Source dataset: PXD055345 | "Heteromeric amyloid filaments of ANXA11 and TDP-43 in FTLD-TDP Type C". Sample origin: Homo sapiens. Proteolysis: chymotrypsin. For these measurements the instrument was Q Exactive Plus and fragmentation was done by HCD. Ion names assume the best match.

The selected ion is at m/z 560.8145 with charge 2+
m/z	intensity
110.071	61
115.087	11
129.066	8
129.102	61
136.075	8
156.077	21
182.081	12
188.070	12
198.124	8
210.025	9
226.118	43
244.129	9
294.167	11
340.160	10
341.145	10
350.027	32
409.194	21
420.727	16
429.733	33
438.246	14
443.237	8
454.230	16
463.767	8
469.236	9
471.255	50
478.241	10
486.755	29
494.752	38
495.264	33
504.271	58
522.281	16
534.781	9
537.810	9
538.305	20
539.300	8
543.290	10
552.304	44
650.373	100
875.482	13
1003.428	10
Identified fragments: y4 at 471.26, b2 at 294.17, b3 at 409.19, b4 at 522.28, b5 at 650.37, b7 at 875.48, b7^2+ at 438.25, b8^2+ at 495.26, y4-NH3 at 454.23, b4-H2O at 504.27, b7-NH3^2+ at 429.73, b8-NH3^2+ at 486.76, parent-NH3^2+ at 552.30, int. PQ-CO at 198.12, int. PQ at 226.12, int. PQN at 340.16, H immonium at 110.07
Assignment: HRDLKPQNL
Match probability: 0.45
Other contenders: HRDIKPQNL (confidence 0.45); HRDLKPQNI (confidence 0.10)
The I/L forms fit the peaks equally well.
Measured neutral mass: 1119.614 Da